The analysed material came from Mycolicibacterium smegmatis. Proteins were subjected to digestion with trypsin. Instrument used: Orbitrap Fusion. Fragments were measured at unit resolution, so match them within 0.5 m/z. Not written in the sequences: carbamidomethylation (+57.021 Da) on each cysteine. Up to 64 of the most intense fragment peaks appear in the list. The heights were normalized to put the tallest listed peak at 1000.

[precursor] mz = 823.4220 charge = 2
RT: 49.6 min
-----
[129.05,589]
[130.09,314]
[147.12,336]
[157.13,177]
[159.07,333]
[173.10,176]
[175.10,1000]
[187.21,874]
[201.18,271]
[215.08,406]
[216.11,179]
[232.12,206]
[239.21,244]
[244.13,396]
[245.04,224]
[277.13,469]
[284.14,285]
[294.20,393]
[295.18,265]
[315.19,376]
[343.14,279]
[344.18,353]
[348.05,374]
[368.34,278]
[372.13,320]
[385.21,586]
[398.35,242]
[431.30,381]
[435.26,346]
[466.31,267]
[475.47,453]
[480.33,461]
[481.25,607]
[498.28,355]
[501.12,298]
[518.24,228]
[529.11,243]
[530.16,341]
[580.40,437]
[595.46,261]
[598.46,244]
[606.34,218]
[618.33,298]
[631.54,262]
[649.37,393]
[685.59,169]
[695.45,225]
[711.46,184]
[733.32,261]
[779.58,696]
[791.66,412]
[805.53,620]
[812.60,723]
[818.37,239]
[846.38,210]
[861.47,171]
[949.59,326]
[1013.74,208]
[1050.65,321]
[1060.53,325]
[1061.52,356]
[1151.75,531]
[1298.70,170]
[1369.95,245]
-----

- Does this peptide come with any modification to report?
  Yes, oxidation on M1.

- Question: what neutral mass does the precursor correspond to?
  1644.829 Da; that is (m/z − 1.00728) times 2.

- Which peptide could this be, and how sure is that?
  M(ox)EAFTTHTGIGVPLR
Conf.: firm, 99%

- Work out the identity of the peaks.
  175.10 -> y_1, 812.60 -> y_8, 385.21 -> y_3, 1151.75 -> y_11, 277.13 -> b_2, 475.47 -> y_9^2, 348.05 -> b_3, 949.59 -> y_9, 1050.65 -> y_10, 368.34 -> y_3-NH3, 466.31 -> y_4-H2O or y_9-H2O^2, 631.54 -> b_12^2, 1369.95 -> y_13, 711.46 -> y_7, 157.13 -> y_1-H2O, 1298.70 -> y_12, 685.59 -> y_13^2

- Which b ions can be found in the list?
  b2, b3 and b12.